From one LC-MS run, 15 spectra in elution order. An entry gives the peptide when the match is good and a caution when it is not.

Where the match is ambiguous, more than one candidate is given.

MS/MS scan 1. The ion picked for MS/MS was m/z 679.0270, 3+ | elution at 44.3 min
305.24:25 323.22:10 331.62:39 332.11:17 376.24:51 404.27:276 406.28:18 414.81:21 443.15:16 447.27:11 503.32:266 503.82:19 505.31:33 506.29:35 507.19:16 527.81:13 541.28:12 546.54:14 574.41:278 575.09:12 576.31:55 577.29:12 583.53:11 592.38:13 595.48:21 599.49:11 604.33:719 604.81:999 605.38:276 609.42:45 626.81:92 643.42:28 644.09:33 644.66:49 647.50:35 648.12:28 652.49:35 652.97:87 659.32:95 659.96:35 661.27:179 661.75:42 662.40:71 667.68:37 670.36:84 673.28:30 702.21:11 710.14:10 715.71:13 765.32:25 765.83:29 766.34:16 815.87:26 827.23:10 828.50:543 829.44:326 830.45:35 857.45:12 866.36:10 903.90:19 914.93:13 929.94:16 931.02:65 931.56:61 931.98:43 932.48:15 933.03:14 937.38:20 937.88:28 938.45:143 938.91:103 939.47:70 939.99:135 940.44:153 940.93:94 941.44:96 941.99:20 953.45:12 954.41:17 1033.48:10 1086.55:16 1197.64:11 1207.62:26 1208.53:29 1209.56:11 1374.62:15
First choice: no peptide assigned

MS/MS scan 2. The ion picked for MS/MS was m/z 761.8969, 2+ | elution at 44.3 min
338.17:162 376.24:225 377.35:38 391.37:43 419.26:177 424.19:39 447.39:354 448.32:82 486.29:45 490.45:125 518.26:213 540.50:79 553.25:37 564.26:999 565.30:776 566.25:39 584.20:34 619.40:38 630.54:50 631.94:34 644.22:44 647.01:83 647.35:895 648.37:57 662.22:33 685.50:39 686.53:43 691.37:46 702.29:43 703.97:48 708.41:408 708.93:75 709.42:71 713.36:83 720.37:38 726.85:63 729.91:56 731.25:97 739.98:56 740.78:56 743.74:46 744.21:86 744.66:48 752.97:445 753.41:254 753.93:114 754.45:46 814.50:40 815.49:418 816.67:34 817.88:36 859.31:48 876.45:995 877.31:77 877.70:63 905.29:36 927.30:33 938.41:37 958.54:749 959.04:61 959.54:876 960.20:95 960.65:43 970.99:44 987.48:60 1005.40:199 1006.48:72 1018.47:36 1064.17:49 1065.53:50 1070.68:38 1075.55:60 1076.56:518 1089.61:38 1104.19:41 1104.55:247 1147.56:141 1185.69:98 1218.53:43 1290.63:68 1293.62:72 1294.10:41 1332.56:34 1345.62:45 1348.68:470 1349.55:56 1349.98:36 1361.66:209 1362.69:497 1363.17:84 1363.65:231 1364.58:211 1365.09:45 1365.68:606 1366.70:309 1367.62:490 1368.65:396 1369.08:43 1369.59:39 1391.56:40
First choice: [TMTpro]-NVEPAPGTYDR (confidence 65%)
Explained peaks: 876.45 (y8+), 647.35 (b3+), 1348.68 (b10+), 752.97 (parent-H2O++), 815.49 (b5+), 708.41 (y6+), 1104.55 (y10+), 518.26 (b2+), 1005.40 (y9+), 419.26 (b1+), 490.45 (a2+), 877.31 (y8+ M+1), 1006.48 (y9+ M+1), 987.48 (y9-H2O+), 648.37 (b3+ M+1), 1349.55 (b10+ M+1), 691.37 (y6-NH3+), 391.37 (a1+), 1070.68 (b8+), 619.40 (a3+), 816.67 (b5+ M+1)

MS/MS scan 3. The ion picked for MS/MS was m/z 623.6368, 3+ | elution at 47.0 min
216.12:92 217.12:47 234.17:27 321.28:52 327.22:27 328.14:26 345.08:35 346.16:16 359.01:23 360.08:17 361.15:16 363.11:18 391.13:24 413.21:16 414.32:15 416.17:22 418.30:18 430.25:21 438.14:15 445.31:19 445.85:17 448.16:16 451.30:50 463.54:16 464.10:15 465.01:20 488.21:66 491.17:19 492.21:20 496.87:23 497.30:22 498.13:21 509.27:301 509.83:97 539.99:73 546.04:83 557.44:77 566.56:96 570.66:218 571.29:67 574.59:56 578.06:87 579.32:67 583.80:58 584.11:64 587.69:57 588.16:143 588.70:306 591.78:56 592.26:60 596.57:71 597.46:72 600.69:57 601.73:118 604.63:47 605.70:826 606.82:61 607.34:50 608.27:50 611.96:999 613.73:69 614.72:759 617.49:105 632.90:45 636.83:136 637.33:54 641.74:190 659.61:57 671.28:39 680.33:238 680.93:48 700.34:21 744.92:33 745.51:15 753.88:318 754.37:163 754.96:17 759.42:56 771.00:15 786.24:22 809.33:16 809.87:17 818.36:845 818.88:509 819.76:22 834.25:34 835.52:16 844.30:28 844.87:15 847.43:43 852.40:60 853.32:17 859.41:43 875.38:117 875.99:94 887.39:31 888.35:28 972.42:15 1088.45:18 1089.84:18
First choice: unassigned

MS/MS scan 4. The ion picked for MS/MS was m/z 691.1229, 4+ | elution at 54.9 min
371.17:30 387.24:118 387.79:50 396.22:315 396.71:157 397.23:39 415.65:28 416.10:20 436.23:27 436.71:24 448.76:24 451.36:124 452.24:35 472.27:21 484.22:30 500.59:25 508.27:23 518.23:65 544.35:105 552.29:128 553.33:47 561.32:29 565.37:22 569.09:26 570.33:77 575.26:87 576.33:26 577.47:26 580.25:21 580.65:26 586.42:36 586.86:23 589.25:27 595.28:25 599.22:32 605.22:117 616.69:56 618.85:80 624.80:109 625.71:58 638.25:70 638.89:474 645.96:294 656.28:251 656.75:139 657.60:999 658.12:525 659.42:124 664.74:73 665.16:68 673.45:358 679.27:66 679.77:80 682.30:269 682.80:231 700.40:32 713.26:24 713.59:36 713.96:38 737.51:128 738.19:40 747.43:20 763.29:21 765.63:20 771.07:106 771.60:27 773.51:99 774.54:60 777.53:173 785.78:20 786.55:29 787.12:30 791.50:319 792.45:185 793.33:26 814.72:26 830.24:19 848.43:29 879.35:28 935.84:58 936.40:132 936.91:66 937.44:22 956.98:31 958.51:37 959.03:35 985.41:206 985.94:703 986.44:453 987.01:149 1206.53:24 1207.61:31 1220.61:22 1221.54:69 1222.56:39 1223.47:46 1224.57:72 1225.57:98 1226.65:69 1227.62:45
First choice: unknown

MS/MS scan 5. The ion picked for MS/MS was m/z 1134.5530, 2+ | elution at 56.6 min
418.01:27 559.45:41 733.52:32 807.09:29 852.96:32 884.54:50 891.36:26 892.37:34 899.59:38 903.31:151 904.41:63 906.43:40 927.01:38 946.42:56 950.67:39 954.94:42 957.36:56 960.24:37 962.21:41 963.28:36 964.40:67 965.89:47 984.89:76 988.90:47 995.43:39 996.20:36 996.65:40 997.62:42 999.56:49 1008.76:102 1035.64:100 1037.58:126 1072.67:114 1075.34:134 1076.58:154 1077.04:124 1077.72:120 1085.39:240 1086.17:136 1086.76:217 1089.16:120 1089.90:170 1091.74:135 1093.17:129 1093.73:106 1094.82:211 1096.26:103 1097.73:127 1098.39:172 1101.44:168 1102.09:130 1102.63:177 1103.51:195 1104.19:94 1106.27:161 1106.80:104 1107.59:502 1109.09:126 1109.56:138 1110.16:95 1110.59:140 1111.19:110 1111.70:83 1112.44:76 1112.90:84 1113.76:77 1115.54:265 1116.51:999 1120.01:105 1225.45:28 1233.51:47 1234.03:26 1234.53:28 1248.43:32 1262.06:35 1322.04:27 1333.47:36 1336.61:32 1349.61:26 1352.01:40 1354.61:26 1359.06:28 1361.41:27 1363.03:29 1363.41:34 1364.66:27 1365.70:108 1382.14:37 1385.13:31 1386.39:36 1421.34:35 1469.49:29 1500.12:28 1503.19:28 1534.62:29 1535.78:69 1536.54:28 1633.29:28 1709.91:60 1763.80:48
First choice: no reliable match

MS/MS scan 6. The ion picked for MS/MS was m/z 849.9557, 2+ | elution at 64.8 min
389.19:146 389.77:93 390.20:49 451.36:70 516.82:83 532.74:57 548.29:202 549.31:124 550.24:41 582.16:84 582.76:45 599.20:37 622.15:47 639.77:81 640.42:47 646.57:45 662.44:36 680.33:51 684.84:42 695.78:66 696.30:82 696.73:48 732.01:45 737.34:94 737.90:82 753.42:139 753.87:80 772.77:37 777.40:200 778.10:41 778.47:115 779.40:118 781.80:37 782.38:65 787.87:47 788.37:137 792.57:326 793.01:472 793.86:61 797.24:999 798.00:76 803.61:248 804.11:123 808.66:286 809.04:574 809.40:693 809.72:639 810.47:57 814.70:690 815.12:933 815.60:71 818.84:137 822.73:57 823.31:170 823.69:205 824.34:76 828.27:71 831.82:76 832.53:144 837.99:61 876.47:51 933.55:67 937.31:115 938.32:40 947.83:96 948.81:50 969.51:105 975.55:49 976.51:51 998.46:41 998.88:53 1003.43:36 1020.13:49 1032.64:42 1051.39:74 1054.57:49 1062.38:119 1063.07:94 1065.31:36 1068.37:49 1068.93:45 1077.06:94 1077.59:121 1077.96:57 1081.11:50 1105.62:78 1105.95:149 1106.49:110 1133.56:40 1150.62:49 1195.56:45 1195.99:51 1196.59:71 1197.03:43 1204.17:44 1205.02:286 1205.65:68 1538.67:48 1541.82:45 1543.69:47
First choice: none found

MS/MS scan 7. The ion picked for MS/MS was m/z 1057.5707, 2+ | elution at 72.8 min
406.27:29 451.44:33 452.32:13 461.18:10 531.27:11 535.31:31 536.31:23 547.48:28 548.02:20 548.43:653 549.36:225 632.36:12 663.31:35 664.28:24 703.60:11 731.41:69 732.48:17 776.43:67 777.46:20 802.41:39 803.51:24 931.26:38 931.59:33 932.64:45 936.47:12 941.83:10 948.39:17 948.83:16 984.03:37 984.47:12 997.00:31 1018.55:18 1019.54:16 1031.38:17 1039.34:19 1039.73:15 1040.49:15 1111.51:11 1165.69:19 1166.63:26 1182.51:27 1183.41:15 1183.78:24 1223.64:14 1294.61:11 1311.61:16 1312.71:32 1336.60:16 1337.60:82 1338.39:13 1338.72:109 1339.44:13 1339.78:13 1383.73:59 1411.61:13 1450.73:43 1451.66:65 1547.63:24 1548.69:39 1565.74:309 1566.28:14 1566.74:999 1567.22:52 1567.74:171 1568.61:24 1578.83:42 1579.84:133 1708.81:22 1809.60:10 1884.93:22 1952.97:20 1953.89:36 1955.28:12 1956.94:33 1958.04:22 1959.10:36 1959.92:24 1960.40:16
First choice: no confident match

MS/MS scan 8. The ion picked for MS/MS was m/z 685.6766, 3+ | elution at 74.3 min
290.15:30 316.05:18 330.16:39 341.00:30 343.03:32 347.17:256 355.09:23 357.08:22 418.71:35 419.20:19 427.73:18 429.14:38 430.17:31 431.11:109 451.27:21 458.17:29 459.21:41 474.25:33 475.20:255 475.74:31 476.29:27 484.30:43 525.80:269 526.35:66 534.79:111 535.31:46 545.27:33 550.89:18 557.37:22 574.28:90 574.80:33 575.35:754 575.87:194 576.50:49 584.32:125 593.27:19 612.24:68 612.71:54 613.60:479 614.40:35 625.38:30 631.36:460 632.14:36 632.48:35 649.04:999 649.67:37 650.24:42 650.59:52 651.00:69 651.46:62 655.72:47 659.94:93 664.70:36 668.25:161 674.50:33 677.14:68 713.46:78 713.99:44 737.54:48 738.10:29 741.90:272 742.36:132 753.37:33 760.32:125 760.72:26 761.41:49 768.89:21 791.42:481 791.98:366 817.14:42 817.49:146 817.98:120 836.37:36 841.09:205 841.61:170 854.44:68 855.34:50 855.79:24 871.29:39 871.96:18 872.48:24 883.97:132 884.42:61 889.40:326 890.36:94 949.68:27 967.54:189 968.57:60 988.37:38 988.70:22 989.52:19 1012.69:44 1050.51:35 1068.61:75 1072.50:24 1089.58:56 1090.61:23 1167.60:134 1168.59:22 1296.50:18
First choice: no reliable match

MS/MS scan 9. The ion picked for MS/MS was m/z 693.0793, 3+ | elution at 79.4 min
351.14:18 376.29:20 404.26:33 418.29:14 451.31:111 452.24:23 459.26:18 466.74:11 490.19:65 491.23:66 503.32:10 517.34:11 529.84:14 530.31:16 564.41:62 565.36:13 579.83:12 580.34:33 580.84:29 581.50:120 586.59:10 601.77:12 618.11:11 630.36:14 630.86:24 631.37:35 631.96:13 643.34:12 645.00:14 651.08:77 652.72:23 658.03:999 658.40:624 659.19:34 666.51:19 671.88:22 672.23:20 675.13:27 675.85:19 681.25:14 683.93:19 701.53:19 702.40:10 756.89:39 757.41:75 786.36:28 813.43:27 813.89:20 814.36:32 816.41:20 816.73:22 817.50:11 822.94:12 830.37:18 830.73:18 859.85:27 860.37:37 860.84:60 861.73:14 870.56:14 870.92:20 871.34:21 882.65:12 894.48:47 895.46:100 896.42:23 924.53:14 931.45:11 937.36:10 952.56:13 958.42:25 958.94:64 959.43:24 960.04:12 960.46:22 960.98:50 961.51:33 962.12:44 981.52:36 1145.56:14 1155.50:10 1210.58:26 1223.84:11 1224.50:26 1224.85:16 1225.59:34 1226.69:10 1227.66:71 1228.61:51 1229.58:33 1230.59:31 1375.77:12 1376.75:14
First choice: no reliable match

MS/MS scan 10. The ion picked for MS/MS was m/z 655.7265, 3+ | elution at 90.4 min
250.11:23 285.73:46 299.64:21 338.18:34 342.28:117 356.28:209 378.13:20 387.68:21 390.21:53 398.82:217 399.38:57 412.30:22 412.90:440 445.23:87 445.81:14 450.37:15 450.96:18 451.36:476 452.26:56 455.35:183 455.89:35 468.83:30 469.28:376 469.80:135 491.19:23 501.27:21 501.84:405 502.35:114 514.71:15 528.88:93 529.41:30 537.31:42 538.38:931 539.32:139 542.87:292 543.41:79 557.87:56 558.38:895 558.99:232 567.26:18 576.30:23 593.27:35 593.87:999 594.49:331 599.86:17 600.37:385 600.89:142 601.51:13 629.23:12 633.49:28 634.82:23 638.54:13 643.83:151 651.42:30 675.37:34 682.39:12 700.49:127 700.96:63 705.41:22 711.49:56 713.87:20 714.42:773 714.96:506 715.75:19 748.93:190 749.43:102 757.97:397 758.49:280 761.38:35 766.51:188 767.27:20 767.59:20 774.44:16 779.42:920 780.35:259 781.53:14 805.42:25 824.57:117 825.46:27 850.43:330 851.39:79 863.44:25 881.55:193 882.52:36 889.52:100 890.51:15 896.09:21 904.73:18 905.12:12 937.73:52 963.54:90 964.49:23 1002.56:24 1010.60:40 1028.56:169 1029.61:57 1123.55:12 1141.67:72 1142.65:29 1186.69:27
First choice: unknown

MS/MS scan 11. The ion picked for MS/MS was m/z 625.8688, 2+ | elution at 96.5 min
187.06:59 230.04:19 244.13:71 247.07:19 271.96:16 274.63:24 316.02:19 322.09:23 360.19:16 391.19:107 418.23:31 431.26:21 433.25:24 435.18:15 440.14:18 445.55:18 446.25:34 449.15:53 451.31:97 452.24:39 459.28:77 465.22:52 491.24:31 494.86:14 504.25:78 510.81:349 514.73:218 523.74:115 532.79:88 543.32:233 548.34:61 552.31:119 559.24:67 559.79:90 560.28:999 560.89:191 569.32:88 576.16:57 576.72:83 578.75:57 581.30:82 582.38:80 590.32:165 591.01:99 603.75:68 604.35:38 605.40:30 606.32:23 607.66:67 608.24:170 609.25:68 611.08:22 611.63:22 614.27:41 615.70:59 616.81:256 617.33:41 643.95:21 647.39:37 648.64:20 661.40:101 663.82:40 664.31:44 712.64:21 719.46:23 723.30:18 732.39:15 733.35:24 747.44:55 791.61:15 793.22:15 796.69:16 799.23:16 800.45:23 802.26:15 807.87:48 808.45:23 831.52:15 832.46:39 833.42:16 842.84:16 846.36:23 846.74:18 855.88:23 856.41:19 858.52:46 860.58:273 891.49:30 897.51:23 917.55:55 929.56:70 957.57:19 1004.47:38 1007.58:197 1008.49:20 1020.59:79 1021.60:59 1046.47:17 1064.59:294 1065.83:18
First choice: no peptide assigned

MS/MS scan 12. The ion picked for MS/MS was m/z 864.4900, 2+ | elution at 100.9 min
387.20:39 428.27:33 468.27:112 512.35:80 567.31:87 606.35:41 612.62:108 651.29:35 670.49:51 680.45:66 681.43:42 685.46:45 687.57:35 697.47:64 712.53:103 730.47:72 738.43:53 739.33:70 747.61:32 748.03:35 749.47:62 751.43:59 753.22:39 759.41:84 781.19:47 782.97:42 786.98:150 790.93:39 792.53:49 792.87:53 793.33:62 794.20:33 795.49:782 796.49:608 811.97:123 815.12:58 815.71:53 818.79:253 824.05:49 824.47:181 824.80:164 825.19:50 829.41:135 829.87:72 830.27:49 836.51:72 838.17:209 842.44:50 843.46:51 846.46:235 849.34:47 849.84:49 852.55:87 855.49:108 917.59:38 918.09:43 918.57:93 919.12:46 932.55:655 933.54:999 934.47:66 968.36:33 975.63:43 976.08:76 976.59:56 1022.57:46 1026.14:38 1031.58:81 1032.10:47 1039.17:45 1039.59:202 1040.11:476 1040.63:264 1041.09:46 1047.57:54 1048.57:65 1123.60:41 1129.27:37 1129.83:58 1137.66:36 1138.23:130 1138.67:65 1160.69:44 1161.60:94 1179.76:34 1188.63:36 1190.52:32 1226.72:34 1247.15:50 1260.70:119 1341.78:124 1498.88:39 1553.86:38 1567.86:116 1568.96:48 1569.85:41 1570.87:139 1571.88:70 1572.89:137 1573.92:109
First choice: no peptide assigned

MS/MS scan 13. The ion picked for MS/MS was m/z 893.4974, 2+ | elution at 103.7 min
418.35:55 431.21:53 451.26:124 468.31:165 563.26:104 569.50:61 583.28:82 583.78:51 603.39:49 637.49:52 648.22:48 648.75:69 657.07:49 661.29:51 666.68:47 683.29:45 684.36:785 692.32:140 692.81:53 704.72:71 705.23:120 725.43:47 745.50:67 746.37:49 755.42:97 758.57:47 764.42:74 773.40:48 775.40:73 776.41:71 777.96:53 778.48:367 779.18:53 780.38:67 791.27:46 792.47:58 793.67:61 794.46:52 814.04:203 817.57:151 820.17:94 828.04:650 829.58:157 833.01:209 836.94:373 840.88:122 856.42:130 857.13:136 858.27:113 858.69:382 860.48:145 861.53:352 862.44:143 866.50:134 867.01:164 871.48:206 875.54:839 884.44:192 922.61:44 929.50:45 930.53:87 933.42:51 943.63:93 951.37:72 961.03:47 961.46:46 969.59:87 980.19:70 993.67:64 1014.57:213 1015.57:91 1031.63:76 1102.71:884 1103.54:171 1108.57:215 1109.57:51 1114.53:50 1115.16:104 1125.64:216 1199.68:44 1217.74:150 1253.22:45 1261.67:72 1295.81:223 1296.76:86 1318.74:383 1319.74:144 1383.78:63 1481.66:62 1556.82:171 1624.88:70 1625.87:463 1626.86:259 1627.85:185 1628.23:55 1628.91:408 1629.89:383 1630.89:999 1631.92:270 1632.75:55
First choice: no peptide assigned

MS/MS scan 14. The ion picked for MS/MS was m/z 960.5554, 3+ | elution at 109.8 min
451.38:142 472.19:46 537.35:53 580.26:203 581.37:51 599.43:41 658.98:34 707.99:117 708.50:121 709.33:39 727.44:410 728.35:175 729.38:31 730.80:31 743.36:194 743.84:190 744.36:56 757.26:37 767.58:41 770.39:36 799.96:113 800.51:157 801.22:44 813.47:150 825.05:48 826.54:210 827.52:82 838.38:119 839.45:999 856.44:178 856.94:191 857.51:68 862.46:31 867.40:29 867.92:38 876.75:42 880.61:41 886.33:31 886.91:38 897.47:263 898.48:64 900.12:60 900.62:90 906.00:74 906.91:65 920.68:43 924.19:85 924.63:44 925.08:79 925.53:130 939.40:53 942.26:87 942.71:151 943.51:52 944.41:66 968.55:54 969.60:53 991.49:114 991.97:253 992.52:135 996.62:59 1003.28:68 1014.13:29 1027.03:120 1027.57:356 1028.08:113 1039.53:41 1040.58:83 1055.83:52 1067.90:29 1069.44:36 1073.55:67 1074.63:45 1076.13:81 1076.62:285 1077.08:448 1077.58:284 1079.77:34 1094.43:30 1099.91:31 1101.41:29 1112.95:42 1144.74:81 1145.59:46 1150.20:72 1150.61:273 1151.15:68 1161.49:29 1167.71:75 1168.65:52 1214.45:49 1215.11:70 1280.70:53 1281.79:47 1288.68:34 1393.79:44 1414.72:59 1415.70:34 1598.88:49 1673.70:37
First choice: no confident match

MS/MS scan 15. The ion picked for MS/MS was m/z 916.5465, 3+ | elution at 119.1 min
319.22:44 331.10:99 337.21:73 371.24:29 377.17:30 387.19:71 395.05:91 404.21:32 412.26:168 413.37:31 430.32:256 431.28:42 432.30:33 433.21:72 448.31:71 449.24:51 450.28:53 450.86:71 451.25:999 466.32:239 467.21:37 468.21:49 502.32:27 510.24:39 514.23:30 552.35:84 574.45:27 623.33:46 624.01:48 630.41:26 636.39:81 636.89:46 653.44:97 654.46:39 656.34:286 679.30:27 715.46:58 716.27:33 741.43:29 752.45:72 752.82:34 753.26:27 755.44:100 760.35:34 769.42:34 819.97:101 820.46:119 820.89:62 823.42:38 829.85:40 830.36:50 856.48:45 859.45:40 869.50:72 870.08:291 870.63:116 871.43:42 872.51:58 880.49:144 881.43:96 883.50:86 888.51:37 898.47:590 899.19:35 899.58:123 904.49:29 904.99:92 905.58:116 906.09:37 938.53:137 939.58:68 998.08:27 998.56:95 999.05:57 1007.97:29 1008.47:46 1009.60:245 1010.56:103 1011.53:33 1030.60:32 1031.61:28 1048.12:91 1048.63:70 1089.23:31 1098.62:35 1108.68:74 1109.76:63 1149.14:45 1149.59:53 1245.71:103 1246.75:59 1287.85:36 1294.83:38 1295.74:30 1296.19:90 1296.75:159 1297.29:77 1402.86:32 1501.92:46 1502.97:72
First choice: unknown

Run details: The analysed material came from Streptomyces formicae. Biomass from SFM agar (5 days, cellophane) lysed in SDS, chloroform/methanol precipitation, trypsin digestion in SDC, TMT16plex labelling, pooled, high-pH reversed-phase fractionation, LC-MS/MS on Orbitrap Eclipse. Sample conditions: material: whole-cell biomass; medium: SFM agar; time: 5 days growth. enzyme=trypsin. The instrument was Orbitrap Eclipse, and the fragmentation method was CID. Fragment tolerance: 0.5 m/z.